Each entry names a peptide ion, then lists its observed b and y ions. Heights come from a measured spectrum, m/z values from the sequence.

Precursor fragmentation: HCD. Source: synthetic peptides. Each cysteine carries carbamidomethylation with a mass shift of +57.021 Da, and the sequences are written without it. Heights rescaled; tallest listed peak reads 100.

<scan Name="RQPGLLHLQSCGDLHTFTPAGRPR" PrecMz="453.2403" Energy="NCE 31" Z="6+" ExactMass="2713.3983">
<peak_mz>175.119 191.614 252.149 272.172 285.167 327.196 377.720 380.540 382.220 401.738 418.235 439.241 451.254 456.577 458.280 475.585 485.294 501.778 522.309 528.928 552.325 557.939 565.825 570.307 626.849 653.384 665.409 684.006 684.363 712.873 754.432 792.889 802.468 836.405 900.434 956.976 1002.548</peak_mz>
<abundance>16.0 4.0 7.0 5.0 100.0 32.0 15.0 38.0 3.0 10.0 21.0 35.0 29.0 3.0 8.0 27.0 4.0 95.0 10.0 9.0 5.0 8.0 10.0 33.0 18.0 20.0 9.0 7.0 10.0 18.0 6.0 7.0 6.0 25.0 5.0 3.0 3.0</abundance>
<ann>"y1" "b3++" "y7+++" "y2" "b2" "y6++" "y7++" "y10+++" "b3" "b7++" "y11+++" "b4" "y8++" "y12+++" "b8++" "y13+++" "y4" "y9++" "b9++" "y14+++" "b5" "y15+++" "b10++" "y10++" "y11++" "y6" "b6" "y18+++" "y12++" "y13++" "y7" "y14++" "b7" "y15++" "y16++" "y17++" "y9"</ann>
</scan>

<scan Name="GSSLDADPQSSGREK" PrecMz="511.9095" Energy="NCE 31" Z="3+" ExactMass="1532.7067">
<peak_mz>145.061 147.113 232.093 332.175 396.204 444.730 489.278 502.244 537.762 576.310 595.276 651.818 663.342 695.334 791.401 888.453 1003.480 1189.544</peak_mz>
<abundance>9.0 1.0 3.0 2.0 2.0 100.0 4.0 13.0 24.0 8.0 87.0 24.0 22.0 21.0 4.0 27.0 3.0 1.0</abundance>
<ann>"b2" "y1" "b3" "y6++" "y7++" "y8++" "y4" "y9++" "y10++" "y5" "y11++" "y12++" "y6" "y13++" "y7" "y8" "y9" "y11"</ann>
</scan>

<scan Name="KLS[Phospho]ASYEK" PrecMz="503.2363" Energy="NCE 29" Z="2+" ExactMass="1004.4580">
<peak_mz>147.113 242.186 276.155 439.219 526.251 567.254 597.288 730.317 764.286 859.360 877.370</peak_mz>
<abundance>100.0 61.9 23.6 12.7 18.2 10.9 47.3 10.9 43.7 25.5 20.0</abundance>
<ann>"y1" "b2" "y2" "y3" "y4" "b5" "y5" "b6" "y6" "b7" "y7"</ann>
</scan>

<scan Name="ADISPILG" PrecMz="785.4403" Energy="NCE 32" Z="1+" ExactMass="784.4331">
<peak_mz>189.123 300.155 387.187 399.260 484.240 486.292 597.324 710.408</peak_mz>
<abundance>11.0 23.0 43.0 100.0 34.0 14.0 43.0 14.0</abundance>
<ann>"y2" "b3" "b4" "y4" "b5" "y5" "b6" "b7"</ann>
</scan>